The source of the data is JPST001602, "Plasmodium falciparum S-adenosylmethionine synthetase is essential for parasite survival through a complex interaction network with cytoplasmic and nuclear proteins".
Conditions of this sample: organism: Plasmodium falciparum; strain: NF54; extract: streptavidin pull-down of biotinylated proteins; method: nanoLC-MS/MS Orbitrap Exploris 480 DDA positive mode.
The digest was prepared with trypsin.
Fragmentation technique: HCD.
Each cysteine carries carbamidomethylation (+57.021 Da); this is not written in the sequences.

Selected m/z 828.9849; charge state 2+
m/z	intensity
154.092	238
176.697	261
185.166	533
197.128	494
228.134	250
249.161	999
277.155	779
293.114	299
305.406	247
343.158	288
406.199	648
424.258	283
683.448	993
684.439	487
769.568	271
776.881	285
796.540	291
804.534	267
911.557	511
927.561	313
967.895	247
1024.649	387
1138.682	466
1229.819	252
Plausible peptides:
* IYEINLDIPNVLLK (0.99)
Modified residues: none; Molecular formula: C78H129N17O22; Precursor error: +3.3 ppm; Matched intensity: 59%; Cleavages seen: 7 of 13; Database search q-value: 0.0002; Precursor neutral mass: 1655.955 Da; Residues whose order the peaks leave open: I1-Y2, P9-K14
Marked peaks: 249.161 (a2), 683.448 (y6), 277.155 (b2), 406.199 (b3), 911.557 (y8), 1138.682 (y10), 1024.649 (y9), 293.114 (int YE), 796.540 (y7), 424.258 (int IPNV), 228.134 (int IN)